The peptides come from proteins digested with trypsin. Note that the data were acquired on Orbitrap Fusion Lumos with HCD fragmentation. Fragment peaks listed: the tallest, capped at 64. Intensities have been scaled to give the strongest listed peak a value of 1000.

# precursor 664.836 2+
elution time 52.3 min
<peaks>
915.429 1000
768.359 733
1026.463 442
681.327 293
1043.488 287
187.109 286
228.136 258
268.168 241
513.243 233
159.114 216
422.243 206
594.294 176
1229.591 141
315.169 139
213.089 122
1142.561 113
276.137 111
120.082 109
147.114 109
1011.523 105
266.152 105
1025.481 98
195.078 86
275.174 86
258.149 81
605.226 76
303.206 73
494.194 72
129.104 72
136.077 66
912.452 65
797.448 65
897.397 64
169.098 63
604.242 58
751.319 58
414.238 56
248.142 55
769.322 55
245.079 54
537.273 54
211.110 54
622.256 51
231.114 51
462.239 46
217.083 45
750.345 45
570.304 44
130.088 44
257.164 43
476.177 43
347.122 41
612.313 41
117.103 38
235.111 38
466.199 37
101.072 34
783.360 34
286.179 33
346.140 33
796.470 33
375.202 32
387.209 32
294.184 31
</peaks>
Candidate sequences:
- VSVQFSSGDFQK [high, 99%]
Chemical formula: C59H89N15O20 | Monoisotopic mass: 1327.6408 Da | Backbone bonds with an ion: 11 of 11 | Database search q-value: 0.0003 | Neutral mass: 1327.657 Da | Order taken from the database: none
Annotated peaks:
- immonium Q, 101.072
- immonium F, 120.082
- y1-H2O, 129.104
- y1-NH3, 130.088
- y1, 147.114
- a2, 159.114
- b2-H2O, 169.098
- b2, 187.109
- int VQ, 228.136
- int FS, 235.111
- int QF-CO, 248.142
- y2-H2O, 257.164
- y2-NH3, 258.149
- b3-H2O, 268.168
- y2, 275.174
- int QF, 276.137
- b3, 286.179
- int SVQ, 315.169
- int SSGD, 347.122
- b4, 414.238
- y3, 422.243
- int SVQF, 462.239
- y9-H2O++, 513.243
- y4, 537.273
- y5, 594.294
- y6, 681.327
- y7-H2O, 750.345
- y7, 768.359
- y8, 915.429
- y9-H2O, 1025.481
- y9-NH3, 1026.463
- y9, 1043.488
- y10, 1142.561
- y11, 1229.591